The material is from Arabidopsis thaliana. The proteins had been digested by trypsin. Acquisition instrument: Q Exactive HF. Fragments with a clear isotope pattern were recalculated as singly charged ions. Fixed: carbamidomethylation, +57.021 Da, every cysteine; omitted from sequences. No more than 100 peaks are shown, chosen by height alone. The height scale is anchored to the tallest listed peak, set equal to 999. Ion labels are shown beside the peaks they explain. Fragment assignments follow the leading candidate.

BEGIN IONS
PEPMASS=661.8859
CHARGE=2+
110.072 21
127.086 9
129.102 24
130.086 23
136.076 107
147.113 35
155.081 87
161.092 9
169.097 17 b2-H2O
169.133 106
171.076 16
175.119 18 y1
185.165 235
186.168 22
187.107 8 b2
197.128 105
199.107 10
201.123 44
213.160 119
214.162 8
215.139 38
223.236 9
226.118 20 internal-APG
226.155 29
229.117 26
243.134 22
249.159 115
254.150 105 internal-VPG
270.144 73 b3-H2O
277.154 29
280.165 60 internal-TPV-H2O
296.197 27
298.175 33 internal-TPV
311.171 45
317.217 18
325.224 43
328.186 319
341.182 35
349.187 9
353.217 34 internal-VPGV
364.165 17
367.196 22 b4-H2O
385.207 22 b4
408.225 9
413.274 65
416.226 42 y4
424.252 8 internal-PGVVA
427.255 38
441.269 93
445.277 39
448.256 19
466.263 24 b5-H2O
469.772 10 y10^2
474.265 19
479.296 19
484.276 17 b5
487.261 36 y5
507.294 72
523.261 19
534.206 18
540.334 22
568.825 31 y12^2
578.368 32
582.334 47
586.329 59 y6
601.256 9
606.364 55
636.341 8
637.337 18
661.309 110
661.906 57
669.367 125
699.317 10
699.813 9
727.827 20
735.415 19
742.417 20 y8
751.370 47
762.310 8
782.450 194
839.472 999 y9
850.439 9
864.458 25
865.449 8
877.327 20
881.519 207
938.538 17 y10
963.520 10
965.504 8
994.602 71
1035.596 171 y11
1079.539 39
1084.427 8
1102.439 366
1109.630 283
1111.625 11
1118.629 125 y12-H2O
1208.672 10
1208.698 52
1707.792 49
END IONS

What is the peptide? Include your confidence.
#1 VSTPVPGVVAPGSR, 0.90

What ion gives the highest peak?
At m/z 839.472 the ion is y9, which denotes the last 9 residues (PGVVAPGSR), charge 1+.

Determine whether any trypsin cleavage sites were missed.
The peptide contains none.